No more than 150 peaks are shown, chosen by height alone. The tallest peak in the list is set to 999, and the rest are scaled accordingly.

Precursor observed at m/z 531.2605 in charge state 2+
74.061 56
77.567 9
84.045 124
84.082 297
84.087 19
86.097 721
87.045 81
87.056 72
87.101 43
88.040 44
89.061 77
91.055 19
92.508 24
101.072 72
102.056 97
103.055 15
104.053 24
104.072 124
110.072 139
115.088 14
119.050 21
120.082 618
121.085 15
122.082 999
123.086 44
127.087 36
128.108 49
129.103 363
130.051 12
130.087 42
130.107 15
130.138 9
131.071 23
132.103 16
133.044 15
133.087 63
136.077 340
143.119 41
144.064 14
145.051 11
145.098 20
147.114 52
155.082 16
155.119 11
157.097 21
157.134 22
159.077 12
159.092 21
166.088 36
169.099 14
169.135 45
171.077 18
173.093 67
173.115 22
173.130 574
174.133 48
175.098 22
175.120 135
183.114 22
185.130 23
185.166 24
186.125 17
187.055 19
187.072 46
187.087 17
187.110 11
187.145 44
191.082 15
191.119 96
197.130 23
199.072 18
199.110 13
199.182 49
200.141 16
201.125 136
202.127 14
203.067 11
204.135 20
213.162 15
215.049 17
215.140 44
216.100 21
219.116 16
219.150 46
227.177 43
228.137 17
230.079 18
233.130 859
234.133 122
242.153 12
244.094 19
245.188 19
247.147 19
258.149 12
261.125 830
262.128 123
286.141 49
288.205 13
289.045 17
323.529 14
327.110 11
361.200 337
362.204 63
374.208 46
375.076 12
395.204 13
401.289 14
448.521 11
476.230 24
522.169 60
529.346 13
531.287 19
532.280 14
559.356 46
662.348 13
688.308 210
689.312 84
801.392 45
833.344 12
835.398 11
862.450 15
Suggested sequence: PYIPDDWR - 90%
Monoisotopic mass: 1060.4978 Da | Share of listed intensity explained: 40% | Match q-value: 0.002 | Precursor neutral mass: 1060.506 Da | Residues the ladder does not order: P1-Y2, P4-D5
Fragment ions: immonium L/I = 86.097, immonium L/I+i = 87.101, immonium D = 88.040, immonium Y = 136.077, immonium W = 159.092, y1 = 175.120, a2 = 233.130, a2+i = 234.133, b2 = 261.125, b2+i = 262.128, y2 = 361.200, y2+i = 362.204, b3 = 374.208, y3 = 476.230, y5 = 688.308, y5+i = 689.312, y6 = 801.392

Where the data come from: Species listed for the study: Ixodes scapularis and Oryctolagus cuniculus. Enzyme used for proteolysis: trypsin. Instrument: Q Exactive HF.